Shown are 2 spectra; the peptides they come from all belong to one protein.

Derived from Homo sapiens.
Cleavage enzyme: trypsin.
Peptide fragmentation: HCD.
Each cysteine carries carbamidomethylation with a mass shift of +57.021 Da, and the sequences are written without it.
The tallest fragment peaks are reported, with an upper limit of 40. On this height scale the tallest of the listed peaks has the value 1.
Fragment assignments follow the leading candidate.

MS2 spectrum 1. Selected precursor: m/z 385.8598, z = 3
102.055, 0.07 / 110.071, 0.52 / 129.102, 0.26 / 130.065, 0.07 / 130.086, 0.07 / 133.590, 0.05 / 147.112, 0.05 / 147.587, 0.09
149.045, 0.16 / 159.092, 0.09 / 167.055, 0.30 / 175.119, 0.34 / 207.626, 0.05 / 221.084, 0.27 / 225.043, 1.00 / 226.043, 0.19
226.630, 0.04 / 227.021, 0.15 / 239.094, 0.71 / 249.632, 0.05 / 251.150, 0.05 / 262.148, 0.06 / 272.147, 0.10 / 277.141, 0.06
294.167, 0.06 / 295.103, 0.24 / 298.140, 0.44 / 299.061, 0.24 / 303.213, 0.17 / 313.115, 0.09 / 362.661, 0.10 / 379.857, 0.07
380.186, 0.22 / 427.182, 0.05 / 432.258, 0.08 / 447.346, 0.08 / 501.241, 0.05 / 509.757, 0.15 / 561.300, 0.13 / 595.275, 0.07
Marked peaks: 175.119 = y1 +R | 303.213 = y2 +K | 432.258 = y3 +E | 561.300 = y4 +E | 509.757 = y7²⁺ +RWD | 294.167 = b2 +HR | 147.587 = b2²⁺ | 595.275 = b4 +WD | 298.140 = b4²⁺ | 362.661 = b5²⁺ +E | 427.182 = b6²⁺ +E | 207.626 = y3-H2O²⁺ | 272.147 = y4-H2O²⁺ | 501.241 = y7-NH3²⁺ | 277.141 = b2-NH3 | 379.857 = precursor-H2O³⁺ | 380.186 = precursor-NH3³⁺ | 102.055 = imm E | 110.071 = imm H | 159.092 = imm W
Rank 1: HRWDEEKR [99%]

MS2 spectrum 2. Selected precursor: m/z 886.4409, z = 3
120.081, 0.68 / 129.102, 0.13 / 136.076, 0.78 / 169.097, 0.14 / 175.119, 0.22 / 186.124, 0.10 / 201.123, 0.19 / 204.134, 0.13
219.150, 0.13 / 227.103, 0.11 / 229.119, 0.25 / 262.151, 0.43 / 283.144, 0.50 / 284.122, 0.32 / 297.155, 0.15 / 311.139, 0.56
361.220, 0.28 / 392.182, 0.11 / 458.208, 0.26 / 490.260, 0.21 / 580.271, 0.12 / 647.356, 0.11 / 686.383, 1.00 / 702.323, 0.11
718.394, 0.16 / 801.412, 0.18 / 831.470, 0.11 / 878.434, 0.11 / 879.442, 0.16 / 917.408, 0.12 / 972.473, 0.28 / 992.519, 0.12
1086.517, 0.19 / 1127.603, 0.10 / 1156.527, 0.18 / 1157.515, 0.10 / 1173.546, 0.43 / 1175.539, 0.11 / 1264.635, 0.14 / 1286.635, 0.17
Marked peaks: 175.119 = y1 +R | 262.151 = y2 +S | 361.220 = y3 +V | 490.260 = y4 +E | 686.383 = y6 +PV | 801.412 = y7 +D | 972.473 = y9 +GN | 1086.517 = y10 +N | 1173.546 = y11 +S | 1286.635 = y12 +L | 311.139 = b2 +FY | 458.208 = b3 +F | 917.408 = b8 | 1156.527 = y11-NH3 | 283.144 = a2 | 201.123 = int LS | 229.119 = int DL | 120.081 = imm F | 136.076 = imm Y
Rank 1: FYFVSSADLLDILSNGNDPVEVSR [99%]

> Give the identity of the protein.
Dynein axonemal heavy chain 17 (DNAH17, Q9UFH2).